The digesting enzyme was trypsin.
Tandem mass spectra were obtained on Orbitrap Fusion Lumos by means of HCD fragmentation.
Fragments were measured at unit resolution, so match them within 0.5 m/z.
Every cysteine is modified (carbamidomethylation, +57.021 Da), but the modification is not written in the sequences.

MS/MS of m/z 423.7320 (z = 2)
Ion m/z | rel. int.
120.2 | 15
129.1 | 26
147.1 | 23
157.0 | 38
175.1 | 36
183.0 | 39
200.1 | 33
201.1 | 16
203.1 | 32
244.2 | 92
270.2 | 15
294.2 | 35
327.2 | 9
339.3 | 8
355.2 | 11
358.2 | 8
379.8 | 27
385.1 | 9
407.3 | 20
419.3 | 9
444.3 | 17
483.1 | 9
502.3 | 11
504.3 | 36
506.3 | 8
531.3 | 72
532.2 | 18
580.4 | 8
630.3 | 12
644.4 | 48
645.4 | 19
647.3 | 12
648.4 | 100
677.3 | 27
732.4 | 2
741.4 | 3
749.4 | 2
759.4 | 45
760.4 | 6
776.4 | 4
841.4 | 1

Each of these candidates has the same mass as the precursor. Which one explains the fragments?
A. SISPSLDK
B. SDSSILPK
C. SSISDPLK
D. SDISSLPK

The peptide is SDISSLPK (D). Matched b and y ion counts: 5 for A, 6 for B, 4 for C and 8 for D.

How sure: 0.99
Annotation: y1-H2O 129.1, y1 147.1, a2 175.1, b2 203.1, y2 244.2, y3-H2O 339.3, b4-H2O 385.1, y4 444.3, y5 531.3, y5 isotope 532.2, y6 644.4, y6 isotope 645.4, y7-H2O 741.4, y7 759.4, y7 isotope 760.4